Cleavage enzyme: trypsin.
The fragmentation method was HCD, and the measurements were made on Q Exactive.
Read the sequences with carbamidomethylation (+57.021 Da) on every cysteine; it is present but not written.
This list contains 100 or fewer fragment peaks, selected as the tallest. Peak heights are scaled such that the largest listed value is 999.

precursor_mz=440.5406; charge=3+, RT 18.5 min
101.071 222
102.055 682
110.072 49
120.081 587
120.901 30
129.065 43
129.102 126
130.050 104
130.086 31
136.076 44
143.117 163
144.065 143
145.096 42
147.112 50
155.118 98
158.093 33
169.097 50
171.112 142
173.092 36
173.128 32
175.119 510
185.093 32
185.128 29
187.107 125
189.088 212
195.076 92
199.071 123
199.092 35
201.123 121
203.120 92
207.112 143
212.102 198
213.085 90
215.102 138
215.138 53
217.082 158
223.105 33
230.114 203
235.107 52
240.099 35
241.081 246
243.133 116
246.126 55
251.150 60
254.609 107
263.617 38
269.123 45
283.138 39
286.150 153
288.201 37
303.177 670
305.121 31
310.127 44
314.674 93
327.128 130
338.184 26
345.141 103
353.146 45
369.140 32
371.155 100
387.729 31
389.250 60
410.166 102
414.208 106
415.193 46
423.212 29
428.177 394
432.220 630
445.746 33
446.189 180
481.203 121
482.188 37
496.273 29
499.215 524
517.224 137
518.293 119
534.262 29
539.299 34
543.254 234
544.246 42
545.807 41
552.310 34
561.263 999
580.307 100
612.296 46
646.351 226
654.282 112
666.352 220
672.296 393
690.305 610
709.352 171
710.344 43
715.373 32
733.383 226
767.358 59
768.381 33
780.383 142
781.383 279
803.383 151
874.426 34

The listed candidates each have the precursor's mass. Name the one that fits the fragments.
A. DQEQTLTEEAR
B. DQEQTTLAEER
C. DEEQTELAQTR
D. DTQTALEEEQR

D, which is DTQTALEEEQR.

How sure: 0.99
Peak annotations:
ion	m/z
imm(Q)	101.071
imm(E)	102.055
int TA-CO	145.096
y1-NH3	158.093
int TA	173.092
y1	175.119
int AL	185.128
a2	189.088
b2-H2O	199.071
int TQ-H2O	212.102
int LE-CO	215.138
b2	217.082
int TQ	230.114
int LE	243.133
y2-NH3	286.150
y2	303.177
b3-H2O	327.128
b3	345.141
y3-H2O	414.208
y3-NH3	415.193
b4-H2O	428.177
y3	432.220
b4	446.189
b5-H2O	499.215
b5	517.224
y4-H2O	543.254
y4	561.263
b6-H2O	612.296
y5-H2O	672.296
y5	690.305
y6	803.383
y7	874.426